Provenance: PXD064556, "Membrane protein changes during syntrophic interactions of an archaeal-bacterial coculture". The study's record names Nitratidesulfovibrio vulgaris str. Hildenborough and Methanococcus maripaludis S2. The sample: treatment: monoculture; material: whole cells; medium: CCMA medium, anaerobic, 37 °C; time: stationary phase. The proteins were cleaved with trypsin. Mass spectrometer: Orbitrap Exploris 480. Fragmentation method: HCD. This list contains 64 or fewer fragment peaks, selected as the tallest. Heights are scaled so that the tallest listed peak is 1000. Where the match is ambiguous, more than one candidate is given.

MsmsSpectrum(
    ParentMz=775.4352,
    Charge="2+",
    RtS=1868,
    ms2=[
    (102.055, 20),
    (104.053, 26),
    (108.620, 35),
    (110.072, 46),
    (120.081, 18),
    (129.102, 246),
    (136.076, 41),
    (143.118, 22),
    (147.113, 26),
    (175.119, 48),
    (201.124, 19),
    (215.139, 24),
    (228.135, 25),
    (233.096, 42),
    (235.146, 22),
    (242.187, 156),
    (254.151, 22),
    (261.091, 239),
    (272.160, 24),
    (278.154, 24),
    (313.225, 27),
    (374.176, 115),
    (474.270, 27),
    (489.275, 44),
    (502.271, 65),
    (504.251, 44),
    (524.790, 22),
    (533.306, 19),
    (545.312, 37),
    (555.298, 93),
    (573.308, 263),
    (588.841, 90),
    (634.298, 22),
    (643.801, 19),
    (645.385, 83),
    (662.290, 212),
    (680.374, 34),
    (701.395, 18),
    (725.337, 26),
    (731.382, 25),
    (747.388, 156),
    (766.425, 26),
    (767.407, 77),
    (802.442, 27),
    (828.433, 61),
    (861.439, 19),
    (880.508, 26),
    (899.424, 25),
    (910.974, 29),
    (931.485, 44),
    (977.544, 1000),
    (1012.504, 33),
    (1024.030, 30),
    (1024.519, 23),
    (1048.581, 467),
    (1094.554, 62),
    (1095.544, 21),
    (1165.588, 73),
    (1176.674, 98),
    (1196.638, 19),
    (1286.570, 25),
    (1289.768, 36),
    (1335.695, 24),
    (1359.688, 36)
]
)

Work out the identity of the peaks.
175.12 -> y1, 533.31 -> y5, 680.37 -> y6, 767.41 -> y7, 977.54 -> y9, 489.28 -> y9++, 1048.58 -> y10, 524.79 -> y10++, 1176.67 -> y11, 588.84 -> y11++, 1289.77 -> y12, 645.39 -> y12++, 261.09 -> b2, 374.18 -> b3, 502.27 -> b4, 573.31 -> b5, 701.40 -> y13-NH3++, 555.30 -> b5-H2O, 233.10 -> a2, 545.31 -> a5, 766.43 -> precursor-H2O++, 201.12 -> int LS, 242.19 -> int LK, 254.15 -> int SAL-H2O, 272.16 -> int SAL, 313.23 -> int LKA, 102.06 -> imm(E), 104.05 -> imm(M), 120.08 -> imm(F)

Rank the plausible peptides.
MELKAPLSFSSALR
How sure: 0.90
Probable second peptide in the scan: DLGRDDLNIIAYHPGAVPEMK (3+), giving 147.11 -> y1, 278.15 -> y2, 504.25 -> y4, 731.38 -> y7, 828.43 -> y8, 899.42 -> b8, 1012.50 -> b9, 1196.64 -> b11, 1359.69 -> b12